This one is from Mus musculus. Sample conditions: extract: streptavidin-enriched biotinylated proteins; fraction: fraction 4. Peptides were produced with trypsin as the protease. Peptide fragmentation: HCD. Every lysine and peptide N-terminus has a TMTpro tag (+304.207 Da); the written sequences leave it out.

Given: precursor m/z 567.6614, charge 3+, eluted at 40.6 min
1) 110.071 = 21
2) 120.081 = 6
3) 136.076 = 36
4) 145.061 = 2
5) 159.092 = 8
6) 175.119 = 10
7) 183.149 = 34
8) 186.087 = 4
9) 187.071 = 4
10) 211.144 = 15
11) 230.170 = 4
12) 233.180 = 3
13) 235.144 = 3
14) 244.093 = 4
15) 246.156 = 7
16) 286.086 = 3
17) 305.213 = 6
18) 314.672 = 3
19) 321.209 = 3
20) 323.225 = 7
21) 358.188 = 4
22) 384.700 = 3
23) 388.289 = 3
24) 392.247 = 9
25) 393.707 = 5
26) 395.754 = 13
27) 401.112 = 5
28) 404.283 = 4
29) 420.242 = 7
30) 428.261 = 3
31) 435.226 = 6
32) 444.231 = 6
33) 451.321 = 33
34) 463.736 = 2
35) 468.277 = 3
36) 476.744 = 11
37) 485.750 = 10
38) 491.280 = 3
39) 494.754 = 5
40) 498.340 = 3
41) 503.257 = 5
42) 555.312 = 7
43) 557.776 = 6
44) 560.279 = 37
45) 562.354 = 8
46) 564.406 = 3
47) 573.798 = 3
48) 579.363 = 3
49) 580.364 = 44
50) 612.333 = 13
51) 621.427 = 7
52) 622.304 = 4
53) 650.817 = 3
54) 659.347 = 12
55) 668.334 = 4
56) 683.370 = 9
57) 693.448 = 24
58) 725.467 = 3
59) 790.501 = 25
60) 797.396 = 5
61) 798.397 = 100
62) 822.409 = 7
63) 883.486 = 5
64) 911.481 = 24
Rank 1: SYGADLPLEK, very high
Monoisotopic mass: 1699.9642 Da; Error: -1.1 ppm; Share of listed intensity explained: 61%; Cleavages seen: 9 of 9; Protein match: Peroxisomal acyl-coenzyme A oxidase 3 (Acox3, Q9EPL9); Location: 64-73
Fragment assignments: 451.321 (y1 +K), 580.364 (y2 +E), 693.448 (y3 +L), 790.501 (y4 +P), 395.754 (y4²⁺), 392.247 (b1 +S), 555.312 (b2 +Y), 612.333 (b3 +G), 683.370 (b4 +A), 798.397 (b5 +D), 911.481 (b6 +L), 562.354 (y2-H2O), 883.486 (a6), 183.149 (int LP-CO), 187.071 (int AD), 211.144 (int LP), 244.093 (int GAD), 136.076 (Imm-Y), 305.213 (cleaved tag)